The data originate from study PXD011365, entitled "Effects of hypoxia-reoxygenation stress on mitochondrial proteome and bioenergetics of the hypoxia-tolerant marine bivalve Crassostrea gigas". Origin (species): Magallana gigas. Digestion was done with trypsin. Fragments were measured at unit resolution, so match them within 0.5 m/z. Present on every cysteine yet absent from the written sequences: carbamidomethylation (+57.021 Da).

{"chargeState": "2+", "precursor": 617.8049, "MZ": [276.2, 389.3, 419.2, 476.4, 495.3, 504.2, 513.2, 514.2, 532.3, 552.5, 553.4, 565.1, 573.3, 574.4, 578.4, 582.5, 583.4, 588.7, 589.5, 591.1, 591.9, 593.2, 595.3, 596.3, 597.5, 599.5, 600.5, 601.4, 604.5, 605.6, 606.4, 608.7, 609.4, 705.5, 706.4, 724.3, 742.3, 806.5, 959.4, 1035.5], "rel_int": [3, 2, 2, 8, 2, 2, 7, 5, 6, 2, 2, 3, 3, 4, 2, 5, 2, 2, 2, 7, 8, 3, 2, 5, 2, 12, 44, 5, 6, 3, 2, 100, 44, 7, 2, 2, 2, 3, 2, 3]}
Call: QADNTTQSLTR 0.99
Modified residues: none
Theoretical neutral mass: 1233.5949 Da
Mass error: +0.2 ppm
Intensity explained: 43%
Bond coverage: 7 of 10
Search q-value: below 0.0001
Protein match: phosphatidylinositol 3-kinase (A0A8W8JNH5)
Protein positions: 108-118
Taxon: Magallana gigas
Ion assignments:
608.7 → parent-18(2+)
476.4 → y4
705.5 → y6
513.2 → b5-17
604.5 → y5
276.2 → y2
1035.5 → y9
806.5 → y7
742.3 → b7-17
389.3 → y3
706.4 → y6 M+1